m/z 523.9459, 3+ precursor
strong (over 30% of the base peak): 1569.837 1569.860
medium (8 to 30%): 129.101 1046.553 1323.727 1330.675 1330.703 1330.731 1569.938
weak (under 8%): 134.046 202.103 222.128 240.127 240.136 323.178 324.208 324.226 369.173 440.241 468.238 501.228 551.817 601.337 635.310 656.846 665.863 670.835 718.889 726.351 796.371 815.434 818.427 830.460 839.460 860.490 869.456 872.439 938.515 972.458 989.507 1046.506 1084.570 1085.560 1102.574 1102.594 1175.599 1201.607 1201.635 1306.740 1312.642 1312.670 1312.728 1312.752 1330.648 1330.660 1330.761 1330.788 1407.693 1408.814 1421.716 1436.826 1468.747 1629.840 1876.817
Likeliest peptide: [Gln->pyro-Glu]-QKEVLERTRAELD
Chance of being right: 99%
Modified residues: cyclisation to pyroglutamate on the N-terminus
Formula: C66H112N20O24
Theoretical neutral mass: 1568.8158 Da
Error: +0.0 ppm
Explained intensity: 42%
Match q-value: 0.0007
Source protein: HLA class II histocompatibility antigen, DQ beta 1 chain (HLA-DQB1, P01920)
Taxon: Homo sapiens
Fragment matches:
134.046 → y1
222.128 → b2-H2O
240.136 → b2
369.173 → b3
468.238 → b4
551.817 → y9++
601.337 → y10++
656.846 → y11-H2O++
665.863 → y11++
718.889 → b12++
860.490 → y7
972.458 → y8-NH3
989.507 → y8
1084.570 → y9-H2O
1085.560 → y9-NH3
1102.594 → y9
1201.635 → y10
1312.670 → y11-H2O
1323.727 → b11
1330.703 → y11
1408.814 → a12
1436.826 → b12
1569.837 → parent

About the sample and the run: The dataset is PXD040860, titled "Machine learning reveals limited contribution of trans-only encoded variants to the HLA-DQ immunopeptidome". The sample comes from Homo sapiens. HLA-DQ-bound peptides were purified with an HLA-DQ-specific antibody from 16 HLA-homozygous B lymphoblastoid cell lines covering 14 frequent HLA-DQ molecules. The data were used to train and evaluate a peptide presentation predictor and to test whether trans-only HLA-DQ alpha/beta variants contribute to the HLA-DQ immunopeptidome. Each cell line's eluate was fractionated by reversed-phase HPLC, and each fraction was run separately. No digest: the peptides were measured without adding a protease. Spectra from TripleTOF 5600.